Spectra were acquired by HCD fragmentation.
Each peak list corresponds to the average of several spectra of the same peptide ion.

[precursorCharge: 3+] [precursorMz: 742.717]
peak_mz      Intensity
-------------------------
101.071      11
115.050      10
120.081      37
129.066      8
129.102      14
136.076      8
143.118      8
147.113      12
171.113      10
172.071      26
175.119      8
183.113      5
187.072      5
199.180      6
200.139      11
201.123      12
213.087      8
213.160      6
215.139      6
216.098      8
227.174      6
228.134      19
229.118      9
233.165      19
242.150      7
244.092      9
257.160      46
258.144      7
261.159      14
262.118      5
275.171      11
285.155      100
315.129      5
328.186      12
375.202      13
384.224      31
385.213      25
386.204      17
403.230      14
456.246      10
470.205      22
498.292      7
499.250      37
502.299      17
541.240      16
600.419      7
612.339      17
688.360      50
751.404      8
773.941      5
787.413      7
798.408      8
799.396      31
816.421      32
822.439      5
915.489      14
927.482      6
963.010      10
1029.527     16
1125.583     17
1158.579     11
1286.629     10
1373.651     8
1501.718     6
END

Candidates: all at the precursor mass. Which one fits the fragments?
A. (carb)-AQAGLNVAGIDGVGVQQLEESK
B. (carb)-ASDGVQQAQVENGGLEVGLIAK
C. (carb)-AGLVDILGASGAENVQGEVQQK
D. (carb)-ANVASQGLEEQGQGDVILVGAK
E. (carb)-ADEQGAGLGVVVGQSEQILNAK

Candidate C. Matches among the b and y ions: 2 for A, 3 for B, 18 for C, 4 for D and 2 for E.

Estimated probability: 0.99
Labelled peaks: imm(Q) 101.071, b1+ 115.050, GA internal 129.066, y1-H2O+ 129.102, GL-CO internal 143.118, y1+ 147.113, GL internal 171.113, b2+ 172.071, GE internal 187.072, IL-CO internal 199.180, VQ-CO internal 200.139, DI-CO internal 201.123, LV internal 213.160, GAS internal 216.098, IL internal 227.174, VQ internal 228.134, DI internal 229.118, LGA internal 242.150, EN internal 244.092, a3+ 257.160, y2-NH3+ 258.144, y2+ 275.171, b3+ 285.155, AEN internal 315.129, LVD internal 328.186, b4+ 384.224, y3-H2O+ 385.213, y3-NH3+ 386.204, y3+ 403.230, b5+ 499.250, y4+ 502.299, b6+ 612.339, y6+ 688.360, y7-H2O+ 798.408, y7-NH3+ 799.396, y7+ 816.421, y8+ 915.489, y9+ 1029.527, y10+ 1158.579, y12+ 1286.629, y13+ 1373.651, y15+ 1501.718